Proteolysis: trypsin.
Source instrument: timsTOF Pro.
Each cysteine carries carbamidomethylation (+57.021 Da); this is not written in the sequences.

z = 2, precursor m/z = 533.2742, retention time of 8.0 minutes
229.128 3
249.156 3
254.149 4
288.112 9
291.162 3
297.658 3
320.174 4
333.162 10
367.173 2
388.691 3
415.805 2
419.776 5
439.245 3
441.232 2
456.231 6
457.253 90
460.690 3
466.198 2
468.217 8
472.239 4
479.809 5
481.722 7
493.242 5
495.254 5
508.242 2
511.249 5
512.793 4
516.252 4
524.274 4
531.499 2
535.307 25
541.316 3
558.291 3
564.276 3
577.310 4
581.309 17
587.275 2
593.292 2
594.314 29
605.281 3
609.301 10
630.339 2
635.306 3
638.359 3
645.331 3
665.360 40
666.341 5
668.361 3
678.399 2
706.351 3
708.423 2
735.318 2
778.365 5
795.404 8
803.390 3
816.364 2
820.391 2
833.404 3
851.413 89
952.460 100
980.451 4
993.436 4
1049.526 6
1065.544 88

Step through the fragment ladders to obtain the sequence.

Neutral precursor mass: 1064.534 Da, from m/z 533.2742 at charge 2+.

y series | from C-terminus | start H2O + H+ (19.018):
y? 457.253: +438.235 = an unresolved gap
y? 594.314: +137.061 = H
y? 665.360: +71.046 = A
y? 851.413: +186.053 = a mass that would fit A + D, or E + G
y? 952.460: +101.047 = T
From the last y ion to the intact peptide (MH+): 113.08 = L/I

b ions: N-terminus first, starting mass one proton (1.007):
b? 472.239: +471.232 = an unresolved gap
b? 609.301: +137.062 = H
b? 706.351: +97.050 = P
b? 820.391: +114.040 = N
Last b ion to whole peptide (MH+, less water): 227.14 = a mass that would fit A + R, or L/I + N, or Q + V

Putting the steps together: LT[gap 186.053]AHPN[gap 227.14]. This is not a full sequence. L stands for leucine or isoleucine, which have the same mass.

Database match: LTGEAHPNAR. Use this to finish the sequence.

The gap of 186.053 is GE, calculated 186.064.
The gap of 227.14 is AR, calculated 227.138.
Calculated mass 1064.536 Da; observed 1064.534 Da.

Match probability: 0.99
Ions assigned:
- y9+, 952.46
- y4+, 457.25
- y8+, 851.41
- parent+, 1065.54
- y6+, 665.36
- y5+, 594.31
- a6+, 581.31
- b6+, 609.30
- y9-NH3++, 468.22
- b3-H2O+, 254.15
- b5+, 472.24
- parent-H2O++, 524.27
- y7-H2O++, 388.69
- y5++, 297.66
- b7+, 706.35
- y8-H2O+, 833.40
- y2-NH3+, 229.13
- y4-H2O+, 439.25
- b8+, 820.39